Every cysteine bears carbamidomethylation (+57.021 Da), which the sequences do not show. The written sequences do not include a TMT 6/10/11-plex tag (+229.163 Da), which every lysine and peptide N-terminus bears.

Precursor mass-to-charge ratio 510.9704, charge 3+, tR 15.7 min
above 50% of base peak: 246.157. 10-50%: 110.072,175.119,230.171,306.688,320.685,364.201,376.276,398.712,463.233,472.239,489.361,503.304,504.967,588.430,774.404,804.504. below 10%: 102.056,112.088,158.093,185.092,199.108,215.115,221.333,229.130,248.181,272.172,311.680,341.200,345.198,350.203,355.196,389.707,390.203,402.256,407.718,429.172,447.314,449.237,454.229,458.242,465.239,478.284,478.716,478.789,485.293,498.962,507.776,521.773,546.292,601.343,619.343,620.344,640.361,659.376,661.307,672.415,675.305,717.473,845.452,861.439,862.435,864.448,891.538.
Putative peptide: TATHSSEVLK
Probability correct: 99%
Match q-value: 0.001
Source protein: Small ribosomal subunit protein bS18 (rpsR, A0A6P1ZH81)
Position in protein: 74-83
Specificity: one end was not made by the enzyme
Fragment matches:
376.276	y1
489.361	y2
588.430	y3
717.473	y4
804.504	y5
891.538	y6
402.256	b2
503.304	b3
640.361	b4
320.685	b4^2+
364.201	b5^2+
407.718	b6^2+
472.239	b7^2+
521.773	b8^2+
485.293	b3-H2O
311.680	b4-H2O^2+
355.196	b5-H2O^2+
398.712	b6-H2O^2+
463.233	b7-H2O^2+
504.967	precursor-H2O^3+
102.056	immonium E
110.072	immonium H
230.171	intact tag

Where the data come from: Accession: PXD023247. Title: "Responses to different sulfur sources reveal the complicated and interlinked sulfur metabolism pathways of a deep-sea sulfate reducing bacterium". The sample was sourced from Oceanidesulfovibrio marinus. Recorded for this sample: run type: fraction series; strain: CS1; material: cells. The enzyme used for digestion was trypsin. Instrument = Q Exactive Plus; fragmentation = HCD.